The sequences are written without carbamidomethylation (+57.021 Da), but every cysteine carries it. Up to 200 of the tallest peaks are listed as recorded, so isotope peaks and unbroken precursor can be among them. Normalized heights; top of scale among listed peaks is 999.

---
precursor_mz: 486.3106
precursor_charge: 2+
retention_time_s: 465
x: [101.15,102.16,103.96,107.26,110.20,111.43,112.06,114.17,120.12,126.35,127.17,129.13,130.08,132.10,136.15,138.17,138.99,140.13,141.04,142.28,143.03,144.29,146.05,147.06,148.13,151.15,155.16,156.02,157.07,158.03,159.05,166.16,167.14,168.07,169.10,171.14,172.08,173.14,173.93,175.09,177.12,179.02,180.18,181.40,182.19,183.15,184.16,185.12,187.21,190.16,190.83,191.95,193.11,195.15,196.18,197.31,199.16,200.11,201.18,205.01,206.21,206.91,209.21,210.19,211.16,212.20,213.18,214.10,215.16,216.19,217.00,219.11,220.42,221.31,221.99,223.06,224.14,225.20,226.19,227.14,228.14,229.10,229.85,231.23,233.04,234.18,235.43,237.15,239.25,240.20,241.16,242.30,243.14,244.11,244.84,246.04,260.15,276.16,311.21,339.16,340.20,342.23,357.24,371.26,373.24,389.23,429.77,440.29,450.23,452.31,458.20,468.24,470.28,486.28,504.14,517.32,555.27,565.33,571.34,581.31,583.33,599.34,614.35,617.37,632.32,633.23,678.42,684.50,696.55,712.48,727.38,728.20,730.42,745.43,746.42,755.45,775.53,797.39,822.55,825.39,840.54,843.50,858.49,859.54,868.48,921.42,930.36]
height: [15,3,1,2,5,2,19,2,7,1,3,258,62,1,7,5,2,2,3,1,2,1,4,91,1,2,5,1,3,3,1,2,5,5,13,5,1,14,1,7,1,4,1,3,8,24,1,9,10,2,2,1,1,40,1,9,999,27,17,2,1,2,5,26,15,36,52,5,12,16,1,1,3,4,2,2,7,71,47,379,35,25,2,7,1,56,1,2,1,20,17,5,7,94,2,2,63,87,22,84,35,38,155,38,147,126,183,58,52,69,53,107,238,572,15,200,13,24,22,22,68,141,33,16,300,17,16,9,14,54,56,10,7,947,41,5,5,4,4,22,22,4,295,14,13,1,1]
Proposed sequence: LLLDKIEK - more likely than not; or IILDKLEK - less likely
Neutral mass: 970.607 Da
Peak assignments, assuming the first:
  129.13 y1-H2O
  147.06 y1
  199.16 a2
  227.14 b2
  276.16 y2
  371.26 y3-H2O
  373.24 y6++
  389.23 y3
  429.77 y7++
  517.32 y4
  565.33 b5-H2O
  583.33 b5
  614.35 y5-H2O
  632.32 y5
  633.23 y5 M+1
  727.38 y6-H2O
  728.20 y6-H2O M+1
  745.43 y6
  746.42 y6 M+1
  825.39 b7
  840.54 y7-H2O
  858.49 y7
  859.54 y7 M+1

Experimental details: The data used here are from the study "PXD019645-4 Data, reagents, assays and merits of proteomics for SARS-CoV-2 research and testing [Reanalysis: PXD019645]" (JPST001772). Digestion was done with trypsin. These spectra were measured on Orbitrap Fusion Lumos. Expect fragment mass errors of up to 0.5 m/z.